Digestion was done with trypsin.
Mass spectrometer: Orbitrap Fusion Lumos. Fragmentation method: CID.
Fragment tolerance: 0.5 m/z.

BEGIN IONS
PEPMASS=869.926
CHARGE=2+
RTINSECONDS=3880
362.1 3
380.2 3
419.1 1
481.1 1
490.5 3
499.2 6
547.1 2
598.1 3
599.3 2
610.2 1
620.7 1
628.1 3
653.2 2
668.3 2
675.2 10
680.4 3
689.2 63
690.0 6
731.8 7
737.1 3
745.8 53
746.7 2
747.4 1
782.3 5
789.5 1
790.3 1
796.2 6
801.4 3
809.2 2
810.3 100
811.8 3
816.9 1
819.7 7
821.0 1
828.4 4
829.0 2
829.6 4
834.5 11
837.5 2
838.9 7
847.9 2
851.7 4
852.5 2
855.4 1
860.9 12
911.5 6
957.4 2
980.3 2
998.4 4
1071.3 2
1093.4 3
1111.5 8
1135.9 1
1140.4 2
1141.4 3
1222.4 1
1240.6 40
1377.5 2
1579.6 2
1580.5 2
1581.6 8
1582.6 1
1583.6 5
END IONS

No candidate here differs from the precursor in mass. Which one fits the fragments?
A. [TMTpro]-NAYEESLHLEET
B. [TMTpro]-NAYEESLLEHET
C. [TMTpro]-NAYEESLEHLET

It's C: [TMTpro]-NAYEESLEHLET. In terms of matched b and y ions, the counts are 12 for A, 12 for B and 17 for C.

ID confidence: near certain
Ion assignments: y3+ 362.1, y4+ 499.2, y5+ 628.1, b9++ 689.2, b10++ 745.8, b4+ 782.3, b11++ 810.3, y7+ 828.4, p-H2O++ 860.9, b5+ 911.5, b6+ 998.4, b7-H2O+ 1093.4, b7+ 1111.5, b8+ 1240.6